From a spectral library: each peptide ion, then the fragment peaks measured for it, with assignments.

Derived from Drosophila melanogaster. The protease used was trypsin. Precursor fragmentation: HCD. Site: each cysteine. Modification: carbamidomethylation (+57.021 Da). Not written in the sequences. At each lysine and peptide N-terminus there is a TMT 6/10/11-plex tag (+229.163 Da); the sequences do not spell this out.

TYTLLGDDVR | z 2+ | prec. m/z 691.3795
(106.112 1) (110.072 1) (112.087 3)(Imm-R-NH3) (113.071 1) (114.103 2)
(115.087 3) (116.071 7) (120.081 3) (120.729 1) (120.731 2)
(136.076 9)(Imm-Y) (142.098 13) (144.066 1) (157.108 2)(y1-H2O) (158.092 17)(y1-NH3)
(160.737 2) (171.113 2)(internal LG) (173.056 2)(internal GD) (173.149 2) (175.119 54)(y1)
(175.156 3) (176.160 5) (185.056 4) (186.153 3) (187.108 7)(internal DV-CO)
(187.144 5)(internal TL-CO) (188.160 9) (188.644 1) (197.128 1)(internal TL-H2O) (199.180 3)(internal LL-CO)
(214.155 3) (215.103 2)(internal DV) (215.139 6)(internal TL) (219.113 1) (227.175 2)(internal LL)
(230.059 3) (230.170 46)(cleaved tag) (230.176 5) (237.123 4)(internal YT-CO) (237.134 2)
(239.150 4) (247.108 3)(internal YT-H2O) (248.070 2) (248.181 3) (256.177 2)(y2-H2O)
(257.161 11)(y2-NH3) (259.197 2) (265.118 3)(internal YT) (265.129 3) (274.187 100)(y2)
(276.065 8) (284.171 2) (286.139 3)(internal LGD) (287.192 6) (288.082 5)(internal GDD)
(303.223 13)(a1) (313.207 3) (327.100 1) (331.217 17)(b1) (343.253 1)
(348.155 2) (359.155 2) (360.191 3) (366.166 3) (376.275 7)
(389.214 12)(y3) (401.167 4)(internal LGDD) (458.281 2) (466.286 6)(a2) (476.270 1)(b2-H2O)
(477.323 4) (494.280 12)(b2) (517.844 1) (551.302 7) (559.187 1)
(561.263 1)(y5) (567.334 6)(a3) (573.842 1) (577.318 6)(b3-H2O) (595.329 28)(b3)
(598.746 1) (604.359 1) (609.005 1) (625.383 1) (636.393 1)
(664.388 2) (674.347 1)(y6) (680.418 6)(a4) (708.413 12)(b4) (714.571 1)
(787.430 2)(y7) (821.498 2)(b5) (878.516 1)(b6) (888.479 1)(y8) (993.547 2)(b7)
(1012.362 1) (1051.540 2)(y9) (1108.568 3)(b8) (1133.694 1) (1223.623 3)
Conf.: 0.99

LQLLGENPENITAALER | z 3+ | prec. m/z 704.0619
(110.071 3) (120.081 6) (136.076 3) (157.097 2) (158.093 1)(y1-NH3)
(159.092 2) (175.119 6)(y1) (176.160 1) (187.072 2) (188.160 1)
(199.072 1) (199.108 1) (201.123 1) (227.103 2) (230.171 12)(cleaved tag)
(243.135 1) (245.181 21) (248.181 19) (316.219 25) (319.218 100)
(341.146 2) (343.254 2)(b1) (376.277 1) (471.314 5)(b2) (556.403 1)(a3)
(559.320 1)(y5) (584.398 4)(b3) (660.369 3)(y6) (697.483 3)(b4) (754.504 3)(b5)
(773.453 1)(y7) (855.552 1)(a6) (883.548 2)(b6) (887.498 3)(y8) (997.593 2)(b7)
(1113.589 1)(y10)
Conf.: 0.99

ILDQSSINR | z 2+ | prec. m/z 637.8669
(110.072 3) (112.087 11)(Imm-R-NH3) (113.071 3) (115.087 6) (116.071 9)
(120.081 5) (133.061 3) (136.076 4) (147.113 3) (155.118 2)
(157.072 4) (157.109 3)(y1-H2O) (158.093 16)(y1-NH3) (173.129 7)(internal SI-CO) (173.150 8)
(175.119 54)(y1) (175.157 2) (176.160 5) (186.153 8) (188.160 6)
(195.077 2) (198.088 3)(internal QS-H2O) (199.108 2) (201.124 6)(internal SI) (212.103 3)
(216.098 4)(internal QS) (227.104 2) (227.857 4) (228.135 4)(internal IN) (230.171 100)(cleaved tag)
(238.083 4) (244.093 7)(internal DQ) (249.054 2) (254.125 2) (255.109 7)
(272.136 26)(y2-NH3) (285.121 2) (286.187 2) (289.162 9)(y2) (315.260 34)(a1)
(331.125 2)(internal DQS) (343.255 43)(b1) (353.181 2) (357.177 7)(internal LDQ) (359.215 3)
(371.192 4) (376.275 2) (382.137 4) (384.727 8) (385.219 3)(y3-NH3)
(393.733 3) (398.204 2) (400.148 3) (402.247 6)(y3) (456.339 20)(b2)
(472.253 2)(y4-NH3) (473.366 3) (489.279 7)(y4) (495.221 3) (513.230 7)
(531.243 3) (559.308 2) (571.367 57)(b3) (576.311 6)(y5) (588.395 7)
(626.323 3) (628.863 5)(p-H2O 2+) (629.355 7)(p-NH3 2+) (669.332 3) (671.431 3)(a4)
(672.390 3) (674.356 2) (686.359 11)(y6-H2O) (687.345 14)(y6-NH3) (699.426 17)(b4)
(704.370 73)(y6) (758.462 8)(a5) (768.445 9)(b5-H2O) (786.457 18)(b5) (802.371 5)(y7-NH3)
(819.398 14)(y7) (843.482 3) (845.497 8)(a6) (855.479 17)(b6-H2O) (873.490 31)(b6)
(915.451 3)(y8-NH3) (932.482 40)(y8) (958.577 5)(a7) (968.561 4)(b7-H2O) (986.572 4)(b7)
(1045.562 11) (1084.576 3) (1099.578 8) (1101.602 5) (1102.587 16)
(1116.602 21) (1117.601 27) (1119.514 3) (1119.613 44) (1155.526 3)
Conf.: 0.99

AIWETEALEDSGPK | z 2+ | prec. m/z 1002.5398
(110.072 17) (112.087 4) (115.087 3) (120.081 12) (136.076 25)
(141.102 5) (147.113 6) (158.093 6) (159.092 8)(Imm-W) (169.097 4)
(173.150 7) (175.119 28) (176.160 10) (183.150 5) (185.092 5)
(186.088 4) (186.153 6) (188.160 8) (197.129 4) (201.124 4)
(211.145 5) (213.088 3) (216.098 4) (227.856 6) (230.170 100)(cleaved tag)
(237.124 4) (240.135 4) (244.093 3) (273.212 28)(a1) (284.161 5)
(291.167 4) (301.208 81)(b1) (311.172 4) (315.203 4) (316.201 4)
(343.255 4) (345.198 5) (357.189 4) (376.277 14)(y1) (379.726 4)
(386.297 25)(a2) (414.292 66)(b2) (415.252 8) (416.263 32) (473.330 36)(y2)
(485.285 4) (507.242 5) (528.334 8) (530.352 25)(y3) (544.336 3)
(545.334 9) (572.377 6)(a3) (600.373 24)(b3) (616.372 14) (617.384 71)(y4)
(642.380 9) (659.359 6) (666.331 6) (687.408 12) (701.419 11)(a4)
(711.399 3)(b4-H2O) (729.415 44)(b4) (732.411 22)(y5) (758.446 10) (772.443 4)
(812.456 4)(b5-H2O) (815.466 32) (816.411 3) (830.463 13)(b5) (843.452 26)
(859.475 5) (861.453 17)(y6) (886.541 5) (914.537 17) (931.513 10)(a6)
(941.498 5)(b6-H2O) (942.523 6) (959.506 30)(b6) (974.538 17)(y7) (993.534 6)(p-H2O 2+)
(1030.545 31)(b7) (1045.577 17)(y8) (1055.594 6) (1073.606 6) (1143.627 12)(b8)
(1144.616 4) (1174.620 7)(y9) (1186.624 6) (1231.516 4) (1272.671 7)(b9)
(1275.665 12)(y10) (1386.706 3)(y11-H2O) (1387.698 20)(b10) (1404.711 10)(y11) (1474.725 4)(b11)
(1531.747 3)(b12) (1590.788 15)(y12) (1703.877 4)(y13) (1845.957 9) (1849.955 6)
Conf.: 0.99